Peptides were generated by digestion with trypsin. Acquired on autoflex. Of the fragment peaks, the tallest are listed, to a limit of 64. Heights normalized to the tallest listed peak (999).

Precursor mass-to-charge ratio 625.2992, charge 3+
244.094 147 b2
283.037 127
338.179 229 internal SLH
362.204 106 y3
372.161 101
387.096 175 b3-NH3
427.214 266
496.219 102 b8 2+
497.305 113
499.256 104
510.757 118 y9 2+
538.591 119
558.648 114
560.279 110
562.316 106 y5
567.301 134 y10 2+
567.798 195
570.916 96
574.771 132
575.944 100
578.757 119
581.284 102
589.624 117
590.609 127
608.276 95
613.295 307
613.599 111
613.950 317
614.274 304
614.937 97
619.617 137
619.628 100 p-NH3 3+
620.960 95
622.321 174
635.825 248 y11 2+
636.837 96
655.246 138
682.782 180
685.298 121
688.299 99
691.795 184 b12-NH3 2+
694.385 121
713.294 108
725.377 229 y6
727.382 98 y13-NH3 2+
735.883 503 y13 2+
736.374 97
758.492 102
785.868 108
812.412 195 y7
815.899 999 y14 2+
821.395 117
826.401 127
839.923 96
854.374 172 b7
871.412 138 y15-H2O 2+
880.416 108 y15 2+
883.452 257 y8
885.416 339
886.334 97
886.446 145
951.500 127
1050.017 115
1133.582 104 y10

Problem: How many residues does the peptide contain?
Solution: Residues: 16.

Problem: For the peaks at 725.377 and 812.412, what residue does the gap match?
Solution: They sit 87.035 apart, and that matches serine (S) (residue mass 87.032).

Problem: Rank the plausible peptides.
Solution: NEC(+57.02)SLHIHASYSISQK
Probability: 0.99

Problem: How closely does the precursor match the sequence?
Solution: From the calculated m/z, 625.3002, an error of -1.6 ppm follows.

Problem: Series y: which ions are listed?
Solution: y3, y5, y6, y7, y8, y9, y10, y11, y13, y14 and y15.